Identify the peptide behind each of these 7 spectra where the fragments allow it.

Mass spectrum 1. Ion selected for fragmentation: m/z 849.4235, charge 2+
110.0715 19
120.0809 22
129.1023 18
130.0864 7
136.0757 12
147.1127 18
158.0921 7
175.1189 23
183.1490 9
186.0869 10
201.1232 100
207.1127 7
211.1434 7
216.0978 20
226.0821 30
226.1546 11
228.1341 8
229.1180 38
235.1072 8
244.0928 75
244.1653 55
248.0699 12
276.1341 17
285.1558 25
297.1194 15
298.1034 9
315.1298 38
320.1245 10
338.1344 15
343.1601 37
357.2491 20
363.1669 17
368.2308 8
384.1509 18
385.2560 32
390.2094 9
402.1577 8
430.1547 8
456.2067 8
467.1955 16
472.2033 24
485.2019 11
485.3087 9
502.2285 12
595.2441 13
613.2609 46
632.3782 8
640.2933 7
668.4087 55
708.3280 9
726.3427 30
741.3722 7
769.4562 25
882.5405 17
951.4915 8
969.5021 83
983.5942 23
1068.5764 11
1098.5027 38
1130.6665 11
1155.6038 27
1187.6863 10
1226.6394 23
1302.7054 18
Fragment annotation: no assignments
Ranked matches: unassigned

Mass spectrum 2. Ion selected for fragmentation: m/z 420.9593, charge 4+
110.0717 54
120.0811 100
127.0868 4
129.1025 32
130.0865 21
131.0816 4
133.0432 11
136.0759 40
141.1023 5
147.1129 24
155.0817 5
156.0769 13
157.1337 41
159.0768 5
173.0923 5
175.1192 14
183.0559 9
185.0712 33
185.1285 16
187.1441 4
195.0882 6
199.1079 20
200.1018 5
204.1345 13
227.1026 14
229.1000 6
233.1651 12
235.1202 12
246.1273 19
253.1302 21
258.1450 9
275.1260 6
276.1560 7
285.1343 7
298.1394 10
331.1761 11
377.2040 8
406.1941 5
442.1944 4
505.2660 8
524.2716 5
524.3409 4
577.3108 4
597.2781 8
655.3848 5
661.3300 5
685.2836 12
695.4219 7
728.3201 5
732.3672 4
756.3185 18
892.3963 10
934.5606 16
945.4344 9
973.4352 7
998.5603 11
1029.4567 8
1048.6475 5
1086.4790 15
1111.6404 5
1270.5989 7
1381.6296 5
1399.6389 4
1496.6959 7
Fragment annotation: 147.1129 -> y1 +K; 276.1560 -> y2 +E; 377.2040 -> y3 +T; 524.2716 -> y4 +F; 661.3300 -> y5 +H; 732.3672 -> y6 +A; 892.3963 -> y7 +C[Carbamidomethyl]; 298.1394 -> y7^3; 1029.4567 -> y8 +H; 1086.4790 -> y9 +G; 1270.5989 -> y11 +AL; 1399.6389 -> y12 +E; 1496.6959 -> y13 +P; 185.1285 -> b2 +LA; 129.1025 -> y1-H2O; 130.0865 -> y1-NH3; 258.1450 -> y2-H2O; 1381.6296 -> y12-H2O; 157.1337 -> a2; 195.0882 -> int. GH; 199.1079 -> int. PE-CO; 227.1026 -> int. PE; 285.1343 -> int. HF; 110.0717 -> imm. H; 120.0811 -> imm. F; 133.0432 -> imm. C(cam)
Ranked matches:
#1 LAPEALGHC[Carbamidomethyl]AHFTEK	0.99

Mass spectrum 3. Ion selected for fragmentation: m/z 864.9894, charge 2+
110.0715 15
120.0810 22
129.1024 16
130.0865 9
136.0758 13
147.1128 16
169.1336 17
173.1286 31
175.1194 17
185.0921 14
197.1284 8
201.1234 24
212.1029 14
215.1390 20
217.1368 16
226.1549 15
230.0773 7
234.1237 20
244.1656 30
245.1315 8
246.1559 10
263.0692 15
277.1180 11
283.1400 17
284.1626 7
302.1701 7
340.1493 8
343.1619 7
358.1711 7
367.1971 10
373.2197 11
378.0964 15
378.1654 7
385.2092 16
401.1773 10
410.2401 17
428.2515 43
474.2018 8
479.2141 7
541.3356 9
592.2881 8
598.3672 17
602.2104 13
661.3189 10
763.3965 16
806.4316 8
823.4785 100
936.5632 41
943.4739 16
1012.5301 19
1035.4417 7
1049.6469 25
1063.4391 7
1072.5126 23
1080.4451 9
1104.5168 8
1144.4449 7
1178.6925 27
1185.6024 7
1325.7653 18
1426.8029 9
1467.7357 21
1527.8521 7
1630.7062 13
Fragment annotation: 175.1194 -> y1 +R; 373.2197 -> y3 +PT; 598.3672 -> y5 +PK; 823.4785 -> y7 +PQ; 936.5632 -> y8 +L; 1049.6469 -> y9 +I; 1178.6925 -> y10 +E; 1325.7653 -> y11 +F; 1426.8029 -> y12 +T; 1527.8521 -> y13 +T; 201.1234 -> b2 +SI; 302.1701 -> b3 +T; 284.1626 -> b3-H2O; 385.2092 -> b4-H2O; 661.3189 -> b6-H2O; 173.1286 -> a2; 378.1654 -> int. TFE; 479.2141 -> int. TTFE; 120.0810 -> imm. F
Ranked matches:
#1 SITTFEILPQPKPTR isolated at M+1	0.99

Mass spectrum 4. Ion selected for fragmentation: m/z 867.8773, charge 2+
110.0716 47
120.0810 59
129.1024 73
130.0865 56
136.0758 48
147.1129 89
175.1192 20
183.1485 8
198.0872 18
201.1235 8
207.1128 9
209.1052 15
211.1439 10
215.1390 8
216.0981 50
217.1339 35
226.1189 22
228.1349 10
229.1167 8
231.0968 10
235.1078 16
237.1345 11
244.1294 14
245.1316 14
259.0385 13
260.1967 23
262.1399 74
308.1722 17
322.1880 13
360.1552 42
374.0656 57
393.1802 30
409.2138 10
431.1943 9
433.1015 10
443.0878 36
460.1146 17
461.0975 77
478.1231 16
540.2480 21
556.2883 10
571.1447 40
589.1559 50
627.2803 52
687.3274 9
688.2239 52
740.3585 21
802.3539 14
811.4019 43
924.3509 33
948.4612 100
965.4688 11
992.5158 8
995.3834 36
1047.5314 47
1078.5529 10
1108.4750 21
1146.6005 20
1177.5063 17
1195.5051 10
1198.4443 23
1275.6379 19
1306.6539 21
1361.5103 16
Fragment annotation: 147.1129 -> y1 +K; 262.1399 -> y2 +D; 393.1802 -> y3 +M; 540.2480 -> y4 +F; 627.2803 -> y5 +S; 740.3585 -> y6 +I; 811.4019 -> y7 +A; 948.4612 -> y8 +H; 1047.5314 -> y9 +V; 1146.6005 -> y10 +V; 259.0385 -> b2 +C[Pyro-carbamidomethyl]D; 374.0656 -> b3 +D; 461.0975 -> b4 +S; 589.1559 -> b5 +Q; 688.2239 -> b6 +V; 924.3509 -> b8 +VH; 995.3834 -> b9 +A; 1108.4750 -> b10 +I; 1195.5051 -> b11 +S; 129.1024 -> y1-H2O; 130.0865 -> y1-NH3; 244.1294 -> y2-H2O; 443.0878 -> b4-H2O; 571.1447 -> b5-H2O; 433.1015 -> a4; 198.0872 -> int. SQ-H2O; 201.1235 -> int. IS; 207.1128 -> int. SF-CO; 209.1052 -> int. HA; 216.0981 -> int. SQ; 228.1349 -> int. QV; 235.1078 -> int. SF; 237.1345 -> int. VH; 308.1722 -> int. VHA; 322.1880 -> int. HAI; 110.0716 -> imm. H; 120.0810 -> imm. F
Ranked matches:
#1 C[Pyro-carbamidomethyl]DDSQVVHAISFMDK	0.75

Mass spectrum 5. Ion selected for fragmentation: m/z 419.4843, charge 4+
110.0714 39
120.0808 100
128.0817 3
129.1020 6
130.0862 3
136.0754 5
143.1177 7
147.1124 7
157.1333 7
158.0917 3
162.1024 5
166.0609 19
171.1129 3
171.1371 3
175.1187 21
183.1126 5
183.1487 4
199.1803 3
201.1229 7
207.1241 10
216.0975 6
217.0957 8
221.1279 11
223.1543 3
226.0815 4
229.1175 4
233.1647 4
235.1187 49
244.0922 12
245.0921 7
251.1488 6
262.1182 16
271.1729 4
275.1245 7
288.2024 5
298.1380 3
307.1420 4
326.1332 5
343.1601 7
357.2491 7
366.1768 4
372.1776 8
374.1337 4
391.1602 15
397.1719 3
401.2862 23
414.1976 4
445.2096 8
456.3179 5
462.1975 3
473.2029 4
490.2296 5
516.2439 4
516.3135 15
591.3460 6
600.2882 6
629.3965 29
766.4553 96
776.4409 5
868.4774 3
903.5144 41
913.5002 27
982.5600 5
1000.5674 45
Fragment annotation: 175.1187 -> y1 +R; 288.2024 -> y2 +L; 401.2862 -> y3 +L; 516.3135 -> y4 +D; 629.3965 -> y5 +L; 766.4553 -> y6 +H; 903.5144 -> y7 +H; 1000.5674 -> y8 +P; 262.1182 -> b2 +FN; 391.1602 -> b3 +E; 490.2296 -> b4 +V; 158.0917 -> y1-NH3; 271.1729 -> y2-NH3; 982.5600 -> y8-H2O; 245.0921 -> b2-NH3; 374.1337 -> b3-NH3; 473.2029 -> b4-NH3; 143.1177 -> int. VA-CO; 171.1129 -> int. VA; 201.1229 -> int. EV-CO; 207.1241 -> int. PH-CO; 216.0975 -> int. NE-CO; 223.1543 -> int. HL-CO; 226.0815 -> int. NE-H2O; 229.1175 -> int. EV; 235.1187 -> int. PH; 244.0922 -> int. NE; 251.1488 -> int. HL; 275.1245 -> int. HH; 343.1601 -> int. NEV; 366.1768 -> int. HLD; 372.1776 -> int. PHH; 414.1976 -> int. NEVA; 600.2882 -> int. PHHLD; 110.0714 -> imm. H; 120.0808 -> imm. F
Ranked matches:
#1 FNEVAIPHHLDLLR isolated at M+1	0.99

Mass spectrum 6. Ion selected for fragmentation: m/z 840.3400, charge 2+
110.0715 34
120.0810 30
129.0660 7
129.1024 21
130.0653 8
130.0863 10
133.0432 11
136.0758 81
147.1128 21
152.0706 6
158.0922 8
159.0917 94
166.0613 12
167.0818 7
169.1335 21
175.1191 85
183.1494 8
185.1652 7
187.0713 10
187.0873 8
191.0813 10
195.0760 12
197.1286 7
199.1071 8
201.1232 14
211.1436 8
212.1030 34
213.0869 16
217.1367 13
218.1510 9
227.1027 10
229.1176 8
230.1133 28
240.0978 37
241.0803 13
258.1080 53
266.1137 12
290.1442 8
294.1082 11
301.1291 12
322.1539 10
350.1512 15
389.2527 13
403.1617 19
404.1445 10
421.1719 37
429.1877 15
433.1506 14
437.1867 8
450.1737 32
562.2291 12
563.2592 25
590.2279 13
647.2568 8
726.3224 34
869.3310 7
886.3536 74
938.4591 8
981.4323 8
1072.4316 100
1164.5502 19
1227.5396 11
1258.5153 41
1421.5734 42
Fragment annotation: 175.1191 -> y1 +R; 290.1442 -> y2 +D; 450.1737 -> y3 +C[Carbamidomethyl]; 563.2592 -> y4 +I; 726.3224 -> y5 +Y; 886.3536 -> y6 +C[Carbamidomethyl]; 1072.4316 -> y7 +W; 1258.5153 -> y8 +W; 1421.5734 -> y9 +Y; 258.1080 -> b2 +QE; 421.1719 -> b3 +Y; 158.0922 -> y1-NH3; 433.1506 -> y3-NH3; 869.3310 -> y6-NH3; 240.0978 -> b2-H2O; 241.0803 -> b2-NH3; 403.1617 -> b3-H2O; 404.1445 -> b3-NH3; 590.2279 -> b4-NH3; 230.1133 -> a2; 322.1539 -> int. YW-CO; 350.1512 -> int. YW; 437.1867 -> int. C[Carbamidomethyl]YI; 133.0432 -> imm. C(cam); 136.0758 -> imm. Y; 159.0917 -> imm. W
Ranked matches:
#1 QEYWWC[Carbamidomethyl]YIC[Carbamidomethyl]DR isolated at M+1	0.99

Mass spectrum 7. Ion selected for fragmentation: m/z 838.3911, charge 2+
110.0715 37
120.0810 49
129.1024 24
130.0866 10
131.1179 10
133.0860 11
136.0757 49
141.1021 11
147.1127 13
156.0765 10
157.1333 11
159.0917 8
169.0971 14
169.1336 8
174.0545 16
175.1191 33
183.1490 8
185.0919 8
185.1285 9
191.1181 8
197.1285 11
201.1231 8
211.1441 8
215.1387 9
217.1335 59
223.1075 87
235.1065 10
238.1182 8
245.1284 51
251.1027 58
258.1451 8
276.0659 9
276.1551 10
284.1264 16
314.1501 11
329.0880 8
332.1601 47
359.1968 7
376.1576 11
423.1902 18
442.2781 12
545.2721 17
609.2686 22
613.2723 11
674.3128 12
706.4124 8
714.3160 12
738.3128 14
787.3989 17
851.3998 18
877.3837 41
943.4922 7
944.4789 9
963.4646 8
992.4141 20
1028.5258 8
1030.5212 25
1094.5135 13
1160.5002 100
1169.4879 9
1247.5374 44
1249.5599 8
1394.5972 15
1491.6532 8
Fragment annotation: 175.1191 -> y1 +R; 613.2723 -> y4 +GYW[Dioxidation]; 714.3160 -> y5 +T; 877.3837 -> y6 +Y; 992.4141 -> y7 +D; 1160.5002 -> y9 +PA; 1247.5374 -> y10 +S; 1394.5972 -> y11 +F; 1491.6532 -> y12 +P; 185.1285 -> b2 +LA; 376.1576 -> y2-NH3; 157.1333 -> a2; 284.1264 -> int. PAD; 314.1501 -> int. PFS-H2O; 332.1601 -> int. PFS; 120.0810 -> imm. F; 136.0757 -> imm. Y; 159.0917 -> imm. W
Ranked matches:
#1 LAPFSPADYTGYW[Dioxidation]R	0.90

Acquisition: Species in the dataset: Spodoptera frugiperda and Trichoplusia ni. Digestion of the proteins employed trypsin. Peaks come from MaxQuant's processed lists, in which most multiply charged fragments are given as 1+.